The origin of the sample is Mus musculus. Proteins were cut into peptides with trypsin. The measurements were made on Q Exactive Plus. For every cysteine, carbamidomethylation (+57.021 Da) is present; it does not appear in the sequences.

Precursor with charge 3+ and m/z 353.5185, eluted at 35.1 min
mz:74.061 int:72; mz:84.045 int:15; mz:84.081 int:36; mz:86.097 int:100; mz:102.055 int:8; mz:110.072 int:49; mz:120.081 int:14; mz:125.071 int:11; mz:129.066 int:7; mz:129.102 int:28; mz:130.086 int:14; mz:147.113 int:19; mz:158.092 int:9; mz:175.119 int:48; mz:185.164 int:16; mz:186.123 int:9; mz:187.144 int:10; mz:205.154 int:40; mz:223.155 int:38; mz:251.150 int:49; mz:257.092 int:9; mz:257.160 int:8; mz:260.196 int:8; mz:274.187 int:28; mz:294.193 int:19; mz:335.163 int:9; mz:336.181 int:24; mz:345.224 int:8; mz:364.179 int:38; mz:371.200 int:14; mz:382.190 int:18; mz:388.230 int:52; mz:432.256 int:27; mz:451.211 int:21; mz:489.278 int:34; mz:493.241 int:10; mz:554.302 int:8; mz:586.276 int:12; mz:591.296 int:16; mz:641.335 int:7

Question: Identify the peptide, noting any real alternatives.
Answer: HIMSTTNVR (0.99)

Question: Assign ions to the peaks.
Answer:
- 74.061: imm T
- 86.097: imm L/I
- 110.072: imm H
- 158.092: y1-NH3
- 175.119: y1
- 223.155: a2
- 251.150: b2
- 257.160: y2-NH3
- 274.187: y2
- 364.179: b3-H2O
- 371.200: y3-NH3
- 382.190: b3
- 388.230: y3
- 451.211: b4-H2O
- 489.278: y4

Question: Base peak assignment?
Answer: Ion imm L/I is the peak at m/z 86.097: the immonium ion of leucine or isoleucine.

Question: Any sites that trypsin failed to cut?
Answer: No missed sites.